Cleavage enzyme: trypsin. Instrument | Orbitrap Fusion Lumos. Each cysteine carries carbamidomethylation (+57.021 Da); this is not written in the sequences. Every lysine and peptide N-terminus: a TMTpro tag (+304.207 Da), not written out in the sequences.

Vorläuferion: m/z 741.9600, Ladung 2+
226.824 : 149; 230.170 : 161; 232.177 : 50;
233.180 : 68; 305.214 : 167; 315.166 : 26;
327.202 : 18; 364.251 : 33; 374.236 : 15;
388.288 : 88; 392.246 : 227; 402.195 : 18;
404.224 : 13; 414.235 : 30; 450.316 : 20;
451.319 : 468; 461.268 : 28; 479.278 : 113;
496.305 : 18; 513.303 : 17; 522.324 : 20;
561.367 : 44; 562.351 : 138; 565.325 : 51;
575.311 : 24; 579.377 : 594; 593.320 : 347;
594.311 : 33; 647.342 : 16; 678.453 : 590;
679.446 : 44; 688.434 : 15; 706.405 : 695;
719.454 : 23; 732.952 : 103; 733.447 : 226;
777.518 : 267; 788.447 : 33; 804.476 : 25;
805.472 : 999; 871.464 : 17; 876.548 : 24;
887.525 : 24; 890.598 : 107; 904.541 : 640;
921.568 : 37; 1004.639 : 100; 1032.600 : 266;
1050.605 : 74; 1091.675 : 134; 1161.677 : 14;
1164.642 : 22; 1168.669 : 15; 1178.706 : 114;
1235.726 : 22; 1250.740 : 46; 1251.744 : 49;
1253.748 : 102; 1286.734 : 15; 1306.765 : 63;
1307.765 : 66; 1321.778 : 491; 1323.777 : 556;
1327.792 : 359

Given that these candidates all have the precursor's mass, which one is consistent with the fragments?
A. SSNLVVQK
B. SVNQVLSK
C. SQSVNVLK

The answer is A. b and y ions matched to peaks: 13 for A, 4 for B and 6 for C.

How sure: confident
Explained peaks: 305.21 is tag ion, 315.17 is internal SNL, 327.20 is internal NLV, 364.25 is a1, 392.25 is b1, 414.24 is internal SNLV, 451.32 is y1, 461.27 is b2-H2O, 479.28 is b2, 561.37 is y2-H2O, 562.35 is y2-NH3, 565.33 is a3, 575.31 is b3-H2O, 579.38 is y2, 593.32 is b3, 706.41 is b4, 732.95 is p-H2O^2, 733.45 is p-NH3^2, 777.52 is y4, 788.45 is b5-NH3, 805.47 is b5, 876.55 is a6, 890.60 is y5, 904.54 is b6, 1004.64 is y6, 1032.60 is b7, 1091.68 is y7